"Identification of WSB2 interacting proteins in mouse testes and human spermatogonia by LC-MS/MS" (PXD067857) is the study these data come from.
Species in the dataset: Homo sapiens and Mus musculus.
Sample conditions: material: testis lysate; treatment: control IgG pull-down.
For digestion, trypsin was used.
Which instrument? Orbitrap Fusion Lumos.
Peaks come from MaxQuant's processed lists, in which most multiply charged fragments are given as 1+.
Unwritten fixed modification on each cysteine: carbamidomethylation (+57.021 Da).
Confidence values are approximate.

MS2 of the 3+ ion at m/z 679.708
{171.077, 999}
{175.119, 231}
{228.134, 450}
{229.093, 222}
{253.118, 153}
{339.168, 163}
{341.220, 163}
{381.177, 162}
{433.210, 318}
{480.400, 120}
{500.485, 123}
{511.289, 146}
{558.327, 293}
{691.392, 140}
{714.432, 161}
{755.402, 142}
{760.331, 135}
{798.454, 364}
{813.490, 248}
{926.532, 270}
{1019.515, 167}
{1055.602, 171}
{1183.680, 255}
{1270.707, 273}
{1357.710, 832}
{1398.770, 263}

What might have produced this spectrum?
[+42.0106]-QVQLQQSGAELVRPGASVK [0.99]

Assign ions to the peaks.
171.077 (b1), 228.134 (int(VQ)), 253.118 (b2-17), 341.220 (int(VQL)), 381.177 (b3-17), 511.289 (b4), 558.327 (y6), 714.432 (y7), 755.402 (y15-17^2), 813.490 (y8), 1055.602 (y10), 1183.680 (y12), 1270.707 (y13), 1398.770 (y14)

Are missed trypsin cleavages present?
Zero.

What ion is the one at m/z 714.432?
The peak at m/z 714.432 belongs to y7, i.e. the last 7 residues (RPGASVK), charge 1+.